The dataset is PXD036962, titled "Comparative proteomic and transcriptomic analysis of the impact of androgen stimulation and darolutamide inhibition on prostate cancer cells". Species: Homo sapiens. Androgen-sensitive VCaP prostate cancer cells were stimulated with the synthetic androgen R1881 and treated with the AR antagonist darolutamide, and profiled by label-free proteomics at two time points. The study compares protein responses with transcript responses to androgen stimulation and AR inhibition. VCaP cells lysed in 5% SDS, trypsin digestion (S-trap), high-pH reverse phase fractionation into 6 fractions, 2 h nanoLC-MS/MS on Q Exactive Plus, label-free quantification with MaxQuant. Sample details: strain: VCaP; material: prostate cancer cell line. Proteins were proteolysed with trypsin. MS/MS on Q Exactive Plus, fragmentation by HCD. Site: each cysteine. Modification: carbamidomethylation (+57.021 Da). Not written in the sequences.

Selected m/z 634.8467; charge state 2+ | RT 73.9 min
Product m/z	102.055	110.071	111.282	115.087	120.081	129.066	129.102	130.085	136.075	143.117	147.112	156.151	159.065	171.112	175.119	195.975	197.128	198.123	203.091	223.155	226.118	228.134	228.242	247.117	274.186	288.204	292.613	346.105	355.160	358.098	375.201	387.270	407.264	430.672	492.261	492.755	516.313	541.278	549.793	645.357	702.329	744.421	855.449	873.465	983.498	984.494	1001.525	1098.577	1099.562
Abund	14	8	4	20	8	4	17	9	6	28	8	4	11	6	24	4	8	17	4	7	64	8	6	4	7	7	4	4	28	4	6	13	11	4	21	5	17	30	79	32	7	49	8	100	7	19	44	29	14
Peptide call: GLPQEVEEIVR
Confidence in the match: high, 99%
Elemental formula: C55H93N15O19
Calculated mass: 1267.6772 Da
Share of listed intensity explained: 75%
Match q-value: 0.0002
Order taken from the database: G1-L2
Fragment matches:
immonium E	102.06
a2+	143.12
b2+	171.11
y1+	175.12
int. PQ-CO	198.12
int. PQ	226.12
y2+	274.19
int. PQE	355.16
y3+	387.27
y8-H2O++	492.26
y8-NH3++	492.76
y4+	516.31
y9-NH3++	541.28
y9++	549.79
y5+	645.36
y6+	744.42
y7-H2O+	855.45
y7+	873.47
y8-NH3+	984.49
y8+	1001.53
y9+	1098.58